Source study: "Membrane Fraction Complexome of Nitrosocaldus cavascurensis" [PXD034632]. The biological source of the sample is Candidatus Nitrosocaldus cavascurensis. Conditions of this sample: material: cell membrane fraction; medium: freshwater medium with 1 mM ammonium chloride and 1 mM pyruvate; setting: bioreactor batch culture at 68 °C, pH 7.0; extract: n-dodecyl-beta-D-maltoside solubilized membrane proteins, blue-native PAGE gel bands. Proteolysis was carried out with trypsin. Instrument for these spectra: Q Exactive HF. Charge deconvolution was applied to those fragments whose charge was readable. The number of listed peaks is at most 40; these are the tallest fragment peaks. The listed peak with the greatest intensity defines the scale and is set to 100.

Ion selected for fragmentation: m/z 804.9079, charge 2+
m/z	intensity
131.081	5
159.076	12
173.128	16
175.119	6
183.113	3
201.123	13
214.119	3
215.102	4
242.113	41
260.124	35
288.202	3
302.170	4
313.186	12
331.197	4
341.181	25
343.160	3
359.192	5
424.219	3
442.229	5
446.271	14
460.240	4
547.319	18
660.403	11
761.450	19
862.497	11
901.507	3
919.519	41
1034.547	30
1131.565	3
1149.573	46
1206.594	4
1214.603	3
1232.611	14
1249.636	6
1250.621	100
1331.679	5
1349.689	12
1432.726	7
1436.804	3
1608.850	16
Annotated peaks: {"1250.62": "y12", "1149.57": "y11", "242.11": "b3-H2O", "919.52": "y9", "260.12": "b3", "1034.55": "y10", "341.18": "b4-H2O", "761.45": "y7", "547.32": "y5", "173.13": "internal TV-CO", "1232.61": "y12-H2O", "446.27": "y4", "201.12": "internal TV", "1349.69": "y13", "159.08": "b2", "862.50": "y8", "660.40": "y6", "1432.73": "y14-H2O", "175.12": "y1", "359.19": "b4", "1331.68": "y13-H2O", "131.08": "a2", "442.23": "b5-H2O", "331.20": "a4", "302.17": "internal TVT", "460.24": "b5", "1131.57": "y11-H2O", "288.20": "y2", "901.51": "y9-H2O", "183.11": "internal TV-H2O"}
Peptide: SATVTDN[Deamidated]GTTLTGTIR
How sure: very strong, 99%
Lower-ranked matches: -
Modifications: deamidation on N7
Calculated monoisotopic mass: 1607.8002 Da
Explained intensity: 90%
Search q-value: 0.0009
Protein: Putative prepilin peptidase (NCAV_1343, A0A2K5ASB4)
Residues: 71-86
Measured neutral mass: 1607.801 Da
Order taken from the database: S1-A2, G13-T14